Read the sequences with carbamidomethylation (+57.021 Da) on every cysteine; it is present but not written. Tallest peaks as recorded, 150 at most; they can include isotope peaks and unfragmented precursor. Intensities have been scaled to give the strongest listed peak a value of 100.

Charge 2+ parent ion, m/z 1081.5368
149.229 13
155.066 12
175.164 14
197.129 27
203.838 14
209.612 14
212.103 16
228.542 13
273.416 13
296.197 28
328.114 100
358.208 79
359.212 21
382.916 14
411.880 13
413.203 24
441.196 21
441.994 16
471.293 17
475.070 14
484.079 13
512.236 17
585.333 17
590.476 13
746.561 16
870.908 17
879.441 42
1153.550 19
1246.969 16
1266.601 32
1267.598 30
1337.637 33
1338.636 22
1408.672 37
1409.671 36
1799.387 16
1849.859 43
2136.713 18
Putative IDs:
* LTVPDDLAANCIYMNLPNK	0.90
Modified residues: only the fixed ones
Residues whose order the peaks leave open: L1-L7, N10-I12, Y13-M14, P17-K19
Ions assigned: 197.13 -> b2-H2O+ | 296.20 -> b3-H2O+ | 328.11 -> int(PDD) | 358.21 -> y3+ | 359.21 -> y3+ 13C | 413.20 -> int(TVPD) | 441.20 -> int(PDDL) | 471.29 -> y4+ | 512.24 -> int(PDDLA) | 585.33 -> y5+ | 879.44 -> y7+ | 1266.60 -> y10+ | 1267.60 -> y10+ 13C | 1337.64 -> y11+ | 1338.64 -> y11+ 13C | 1408.67 -> y12+ | 1409.67 -> y12+ 13C

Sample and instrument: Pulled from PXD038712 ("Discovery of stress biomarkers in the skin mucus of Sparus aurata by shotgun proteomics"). Sampled organism(s): Sparus aurata. Recorded for this sample: material: skin mucus; treatment: hypoxia. The enzyme used for digestion was trypsin. These spectra were measured on Q Exactive.